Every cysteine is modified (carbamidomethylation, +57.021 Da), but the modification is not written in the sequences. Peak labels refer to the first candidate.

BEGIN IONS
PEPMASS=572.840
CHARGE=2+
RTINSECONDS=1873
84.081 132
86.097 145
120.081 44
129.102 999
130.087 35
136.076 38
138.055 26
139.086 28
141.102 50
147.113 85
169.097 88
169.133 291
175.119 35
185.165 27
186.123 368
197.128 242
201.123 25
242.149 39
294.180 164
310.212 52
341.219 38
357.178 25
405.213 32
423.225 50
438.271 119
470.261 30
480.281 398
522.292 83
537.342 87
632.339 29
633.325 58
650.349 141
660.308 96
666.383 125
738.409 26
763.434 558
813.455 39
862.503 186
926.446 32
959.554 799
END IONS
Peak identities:
y1 +K 147.113
y2 +F 294.180
y3 +E 423.225
y4 +V 522.292
y5 +Q 650.349
y6 +I 763.434
y7 +V 862.503
y8 +P 959.554
y8(2+) 480.281
b2 +GK 186.123
y1-H2O 129.102
y1-NH3 130.087
y3-H2O 405.213
y5-H2O 632.339
y5-NH3 633.325
b2-NH3 169.097
internal PV-CO 169.133
internal PV 197.128
internal IQ 242.149
internal PVI 310.212
internal VIQ 341.219
internal QVE 357.178
internal PVIQ 438.271
internal IQVE 470.261
internal PVIQV 537.342
internal PVIQVE 666.383
imm(K-NH3) 84.081
imm(L/I) 86.097
imm(F) 120.081
ID: GKPVIQVEFK, 0.99
Modified residues: none; Calculated mass: 1143.6652 Da; Backbone bonds with an ion: 8 of 9; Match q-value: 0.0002; Protein: Heat shock protein 70 (SMACR_08900, A0A8S8ZGZ7); Taxon: Sordaria macrospora; Measured neutral mass: 1143.665 Da

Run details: Species: Sordaria macrospora. Protein digestion was performed with trypsin.